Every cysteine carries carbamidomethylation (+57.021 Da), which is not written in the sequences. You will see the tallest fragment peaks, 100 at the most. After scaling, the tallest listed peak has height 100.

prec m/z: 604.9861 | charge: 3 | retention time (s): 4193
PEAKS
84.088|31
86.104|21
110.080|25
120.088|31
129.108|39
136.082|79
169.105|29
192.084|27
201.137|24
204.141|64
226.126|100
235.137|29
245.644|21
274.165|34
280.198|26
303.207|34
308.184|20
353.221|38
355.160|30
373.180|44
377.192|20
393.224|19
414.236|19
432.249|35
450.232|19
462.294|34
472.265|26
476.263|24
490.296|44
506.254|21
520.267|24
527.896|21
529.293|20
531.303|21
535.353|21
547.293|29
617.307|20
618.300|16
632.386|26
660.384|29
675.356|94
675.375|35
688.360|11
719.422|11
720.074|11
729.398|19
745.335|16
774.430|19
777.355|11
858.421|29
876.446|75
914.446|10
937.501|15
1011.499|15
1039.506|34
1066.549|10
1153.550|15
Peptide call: PAIAHGISEYVGSVEVGK 0.99
Chemical formula: C81H129N21O26 | Calculated monoisotopic mass: 1811.9418 Da | Explained intensity: 42% | Cleavages seen: 13 of 17 | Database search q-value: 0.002 | From protein: Urease subunit beta (ureB, P69996) | Protein's organism: Helicobacter pylori | Specificity: one end was not made by the enzyme | Order taken from the database: A2-A4, G12-S13, G17-K18
Explained peaks: b9 at 876.446; y2 at 204.141; b5 at 490.296; b4 at 353.221; y4 at 432.249; y7 at 675.375; b10 at 1039.506; y3 at 303.207; b6 at 547.293; b7 at 660.384; y17^2 at 858.421; b5-H2O at 472.265; a7 at 632.386; b10^2 at 520.267; b5^2 at 245.644; y5 at 531.303; b6-H2O at 529.293; int(AIAH) at 393.224; y4-H2O at 414.236; b8-H2O at 729.398; y8 at 774.430; y9 at 937.501; y11 at 1153.550; y10 at 1066.549

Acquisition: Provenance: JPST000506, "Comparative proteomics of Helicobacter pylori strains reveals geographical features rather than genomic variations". Conditions of this sample: organism: Helicobacter pylori. Protein digestion was performed with trypsin.